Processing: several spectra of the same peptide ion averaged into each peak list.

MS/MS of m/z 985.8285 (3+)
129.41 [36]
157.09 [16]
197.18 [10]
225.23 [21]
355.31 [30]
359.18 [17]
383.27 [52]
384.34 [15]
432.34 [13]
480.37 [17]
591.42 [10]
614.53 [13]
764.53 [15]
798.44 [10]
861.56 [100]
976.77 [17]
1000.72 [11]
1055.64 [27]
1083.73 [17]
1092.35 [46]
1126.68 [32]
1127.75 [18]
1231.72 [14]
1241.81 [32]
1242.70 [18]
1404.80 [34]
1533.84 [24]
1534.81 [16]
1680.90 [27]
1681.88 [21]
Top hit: GVLLINYATGC(+57.02)IFEYDAGHPLGSGVGFK
Reliability: very likely
Calculated monoisotopic mass: 2954.4637 Da
Bonds covered: 11 of 27
Peaks accounted for: y8+ = 764.53 | y9+ = 861.56 | y11+ = 1055.64 | y12+ = 1126.68 | y13+ = 1241.81 | y14+ = 1404.80 | y15+ = 1533.84 | y16+ = 1680.90 | y21++ = 1092.35 | b2+ = 157.09 | b4+ = 383.27 | y4-H2O+ = 432.34 | a4+ = 355.31 | b4+ isotope = 384.34 | y12+ isotope = 1127.75 | y13+ isotope = 1242.70 | y15+ isotope = 1534.81 | y16+ isotope = 1681.88

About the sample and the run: Derived from Zea mays. The fragmentation method was HCD. Expect fragment mass errors of up to 0.5 m/z.